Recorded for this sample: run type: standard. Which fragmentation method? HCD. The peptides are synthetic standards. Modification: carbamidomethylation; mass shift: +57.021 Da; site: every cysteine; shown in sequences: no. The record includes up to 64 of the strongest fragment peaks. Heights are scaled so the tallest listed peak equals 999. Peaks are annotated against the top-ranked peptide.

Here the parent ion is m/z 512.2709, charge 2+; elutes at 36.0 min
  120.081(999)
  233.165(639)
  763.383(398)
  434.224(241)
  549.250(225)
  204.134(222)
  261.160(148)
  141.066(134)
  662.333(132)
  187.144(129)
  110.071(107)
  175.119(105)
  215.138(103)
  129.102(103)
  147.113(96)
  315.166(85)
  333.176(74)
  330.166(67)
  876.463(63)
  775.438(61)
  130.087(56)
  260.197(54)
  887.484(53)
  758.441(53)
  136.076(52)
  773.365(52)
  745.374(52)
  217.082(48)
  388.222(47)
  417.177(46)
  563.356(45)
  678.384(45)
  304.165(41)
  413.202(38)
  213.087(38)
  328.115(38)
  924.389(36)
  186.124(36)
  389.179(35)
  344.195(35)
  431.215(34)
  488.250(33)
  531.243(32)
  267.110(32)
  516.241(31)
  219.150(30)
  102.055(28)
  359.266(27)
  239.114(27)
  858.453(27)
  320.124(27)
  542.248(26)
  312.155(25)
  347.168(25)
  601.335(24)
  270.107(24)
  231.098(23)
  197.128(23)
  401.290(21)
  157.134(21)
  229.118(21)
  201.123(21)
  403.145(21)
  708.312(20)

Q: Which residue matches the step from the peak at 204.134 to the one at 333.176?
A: Peak-to-peak difference 129.042; matches glutamate (E), residue mass 129.043.

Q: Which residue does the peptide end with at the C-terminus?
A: Lysine (K).

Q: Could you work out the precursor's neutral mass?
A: 1022.527 Da = 2 × (m/z − 1.00728).

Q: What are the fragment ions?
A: [(147.113, "y1+"), (204.134, "y2+"), (333.176, "y3+"), (434.224, "y4+"), (549.250, "y5+"), (662.333, "y6+"), (763.383, "y7+"), (876.463, "y8+"), (261.160, "b2+"), (129.102, "y1-H2O+"), (130.087, "y1-NH3+"), (186.124, "y2-H2O+"), (315.166, "y3-H2O+"), (531.243, "y5-H2O+"), (745.374, "y7-H2O+"), (858.453, "y8-H2O+"), (344.195, "b3-H2O+"), (233.165, "a2+"), (187.144, "internal-LT-CO"), (197.128, "internal-LT-H2O"), (201.123, "internal-LD-CO"), (213.087, "internal-TE-H2O"), (215.138, "internal-LT"), (217.082, "internal-DT"), (229.118, "internal-LD"), (231.098, "internal-TE"), (312.155, "internal-TLD-H2O"), (330.166, "internal-TLD"), (403.145, "internal-DTEG"), (431.215, "internal-TLDT"), (102.055, "Imm-E"), (120.081, "Imm-F")]

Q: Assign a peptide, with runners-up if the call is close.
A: FLTLDTEGK - 0.99